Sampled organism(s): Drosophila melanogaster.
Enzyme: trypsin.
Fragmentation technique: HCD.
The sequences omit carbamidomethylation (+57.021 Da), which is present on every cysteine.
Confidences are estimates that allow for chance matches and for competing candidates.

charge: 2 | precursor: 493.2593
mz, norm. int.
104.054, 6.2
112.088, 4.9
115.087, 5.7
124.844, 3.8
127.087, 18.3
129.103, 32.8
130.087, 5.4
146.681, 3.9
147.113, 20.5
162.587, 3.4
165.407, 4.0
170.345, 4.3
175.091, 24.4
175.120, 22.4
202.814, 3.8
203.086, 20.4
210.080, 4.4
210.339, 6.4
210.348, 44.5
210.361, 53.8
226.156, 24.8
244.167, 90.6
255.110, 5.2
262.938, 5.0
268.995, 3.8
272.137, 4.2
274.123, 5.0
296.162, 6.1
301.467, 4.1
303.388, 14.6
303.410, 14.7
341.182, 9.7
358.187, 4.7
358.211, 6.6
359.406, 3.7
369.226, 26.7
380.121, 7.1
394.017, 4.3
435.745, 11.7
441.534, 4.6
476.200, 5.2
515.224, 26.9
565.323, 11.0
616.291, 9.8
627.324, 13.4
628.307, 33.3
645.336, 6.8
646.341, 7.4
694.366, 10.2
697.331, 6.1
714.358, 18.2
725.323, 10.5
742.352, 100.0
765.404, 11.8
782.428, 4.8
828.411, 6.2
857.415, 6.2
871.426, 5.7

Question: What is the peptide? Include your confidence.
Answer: DRNELNPK
Probability: 99%
Other possibilities: none

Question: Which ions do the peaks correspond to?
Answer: 112.09 is imm R-NH3; 129.10 is y1-H2O; 130.09 is y1-NH3; 147.11 is y1; 226.16 is y2-H2O; 244.17 is y2; 255.11 is b2-NH3; 272.14 is b2; 341.18 is y3-NH3; 358.19 is a3; 358.21 is y3; 435.75 is y7^2; 515.22 is b4; 628.31 is b5; 714.36 is a6; 725.32 is b6-NH3; 742.35 is b6

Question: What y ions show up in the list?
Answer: y1, y2, y3 and y7.

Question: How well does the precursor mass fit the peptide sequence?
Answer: Theoretical m/z = 493.2567, thus error = +5.3 ppm.

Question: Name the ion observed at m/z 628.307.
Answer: Ion: b5. m/z: 628.307. Corresponds to the first 5 residues (DRNEL), charge 1+.